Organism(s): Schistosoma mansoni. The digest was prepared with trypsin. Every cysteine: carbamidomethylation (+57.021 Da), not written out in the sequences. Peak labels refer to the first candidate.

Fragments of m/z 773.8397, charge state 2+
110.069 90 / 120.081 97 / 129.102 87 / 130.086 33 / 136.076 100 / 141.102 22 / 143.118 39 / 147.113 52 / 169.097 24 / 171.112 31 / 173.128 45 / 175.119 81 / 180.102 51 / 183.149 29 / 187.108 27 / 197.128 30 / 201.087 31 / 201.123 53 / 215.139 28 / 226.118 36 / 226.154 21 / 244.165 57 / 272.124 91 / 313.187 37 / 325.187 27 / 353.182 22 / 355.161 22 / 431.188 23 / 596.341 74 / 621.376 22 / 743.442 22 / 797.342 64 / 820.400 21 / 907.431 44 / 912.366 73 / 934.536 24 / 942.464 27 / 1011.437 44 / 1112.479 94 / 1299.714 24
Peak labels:
175.119,y1+ +R
272.124,b3+ +VGD
797.342,y7-CH4SO+
912.366,y8-CH4SO+
1011.437,y9-CH4SO+
1112.479,y10-CH4SO+
353.182,b4-H2O+
129.102,a2+
136.076,immonium Y
Potential peptides: {"VGDVTVDMM(+15.99)YGGMR": "long shot, 30%", "VGDVTVDM(+15.99)MYGGMR": "long shot, 25%", "something else": "toss-up, 45%"}
The site of the modification is ambiguous.